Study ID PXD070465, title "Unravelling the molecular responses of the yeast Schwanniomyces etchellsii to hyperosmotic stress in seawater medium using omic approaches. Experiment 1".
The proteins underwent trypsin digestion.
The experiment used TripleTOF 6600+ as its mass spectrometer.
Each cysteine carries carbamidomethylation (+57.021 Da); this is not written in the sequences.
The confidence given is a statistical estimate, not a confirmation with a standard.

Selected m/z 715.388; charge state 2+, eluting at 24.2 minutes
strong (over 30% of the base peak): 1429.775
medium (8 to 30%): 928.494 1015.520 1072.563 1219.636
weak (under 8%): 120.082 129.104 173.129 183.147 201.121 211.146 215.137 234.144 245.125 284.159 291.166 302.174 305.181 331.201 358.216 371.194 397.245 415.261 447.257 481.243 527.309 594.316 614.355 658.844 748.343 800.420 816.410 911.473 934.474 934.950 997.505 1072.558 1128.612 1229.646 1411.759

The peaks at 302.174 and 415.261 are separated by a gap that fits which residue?
The match is leucine or isoleucine (L/I): gap 113.087, residue mass 113.084.

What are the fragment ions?
331.201 (y3 +SPK); 527.309 (y5 +PV); 614.355 (y6 +S); 800.420 (y7 +W); 928.494 (y8 +Q); 1015.520 (y9 +S); 1128.612 (y10 +I); 1229.646 (y11 +T); 201.121 (b2 +SL); 302.174 (b3 +T); 415.261 (b4 +I); 816.410 (b7 +SQW); 129.104 (y1-18); 911.473 (y8-17); 997.505 (y9-18); 284.159 (b3-18); 397.245 (b4-18); 173.129 (a2); 1429.775 (parent); 371.194 (internal-SPVS)

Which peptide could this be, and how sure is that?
{"SLTISQWSPVSPK": "99%"}
Probable second peptide in the scan: LPFPDTAQLAAASK, charge 2, m/z 715.39; its peaks: 211.146 (b2); 234.144 (y2); 305.181 (y3); 358.216 (b3); 447.257 (y5); 1072.563 (y11); 1219.636 (y12)